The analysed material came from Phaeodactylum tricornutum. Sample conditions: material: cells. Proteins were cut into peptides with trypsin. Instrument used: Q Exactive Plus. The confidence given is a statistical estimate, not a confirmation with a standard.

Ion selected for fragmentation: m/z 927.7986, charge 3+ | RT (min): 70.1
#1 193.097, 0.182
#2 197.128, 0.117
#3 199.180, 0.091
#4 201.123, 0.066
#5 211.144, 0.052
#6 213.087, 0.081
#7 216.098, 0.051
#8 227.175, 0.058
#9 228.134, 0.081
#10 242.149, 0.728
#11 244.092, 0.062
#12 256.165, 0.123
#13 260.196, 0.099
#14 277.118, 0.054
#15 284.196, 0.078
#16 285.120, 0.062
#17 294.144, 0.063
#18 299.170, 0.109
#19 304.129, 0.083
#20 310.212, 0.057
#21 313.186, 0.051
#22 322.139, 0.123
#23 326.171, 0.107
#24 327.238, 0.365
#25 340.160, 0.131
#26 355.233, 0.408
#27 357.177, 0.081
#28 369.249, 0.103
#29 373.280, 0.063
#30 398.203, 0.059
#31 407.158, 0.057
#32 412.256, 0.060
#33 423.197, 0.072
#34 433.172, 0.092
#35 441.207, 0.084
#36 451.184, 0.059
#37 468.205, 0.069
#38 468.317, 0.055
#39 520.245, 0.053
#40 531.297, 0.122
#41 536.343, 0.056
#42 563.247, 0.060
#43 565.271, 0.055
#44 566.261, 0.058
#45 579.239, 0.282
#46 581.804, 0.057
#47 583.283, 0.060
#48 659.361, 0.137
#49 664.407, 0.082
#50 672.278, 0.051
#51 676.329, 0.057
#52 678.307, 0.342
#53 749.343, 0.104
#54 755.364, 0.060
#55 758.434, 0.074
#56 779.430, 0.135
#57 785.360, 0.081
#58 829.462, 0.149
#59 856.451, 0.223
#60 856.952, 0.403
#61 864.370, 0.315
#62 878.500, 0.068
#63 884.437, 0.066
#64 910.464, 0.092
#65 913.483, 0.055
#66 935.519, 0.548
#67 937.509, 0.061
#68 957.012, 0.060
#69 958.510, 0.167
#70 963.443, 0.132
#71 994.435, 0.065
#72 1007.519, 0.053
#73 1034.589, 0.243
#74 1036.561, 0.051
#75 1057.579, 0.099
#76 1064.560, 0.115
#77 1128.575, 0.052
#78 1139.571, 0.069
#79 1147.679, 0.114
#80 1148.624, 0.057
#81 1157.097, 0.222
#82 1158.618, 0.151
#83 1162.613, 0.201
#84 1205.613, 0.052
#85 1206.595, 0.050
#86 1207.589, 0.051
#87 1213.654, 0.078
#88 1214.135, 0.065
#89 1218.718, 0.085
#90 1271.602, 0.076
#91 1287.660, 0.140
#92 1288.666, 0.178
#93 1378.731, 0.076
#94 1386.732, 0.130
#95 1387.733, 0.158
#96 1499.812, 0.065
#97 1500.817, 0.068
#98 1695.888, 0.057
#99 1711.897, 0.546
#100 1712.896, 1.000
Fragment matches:
* 193.097 = a1
* 256.165 = internal VGV
* 260.196 = y2
* 284.196 = internal ALV
* 294.144 = a2
* 299.170 = internal QVA
* 304.129 = b2-H2O
* 322.139 = b2
* 340.160 = internal PAGN
* 357.177 = internal EQV
* 369.249 = internal LVGV
* 373.280 = y3
* 407.158 = internal DQY
* 433.172 = b3-H2O
* 441.207 = internal PAGNT
* 451.184 = b3
* 536.343 = y4
* 579.239 = b4
* 664.407 = y5
* 678.307 = b5
* 749.343 = b6
* 779.430 = y6
* 864.370 = b7
* 878.500 = y7
* 935.519 = y8
* 963.443 = b8
* 1034.589 = y9
* 1147.679 = y10
* 1157.097 = y22-H2O++
* 1218.718 = y11
* 1378.731 = y12
Possible identities:
* [+57.0215]-YTEQVADVPAGNTC[+57.0215]ALVGVDQYLLK [75%]
* another sequence or form [25%]
Measured neutral mass: 2780.374 Da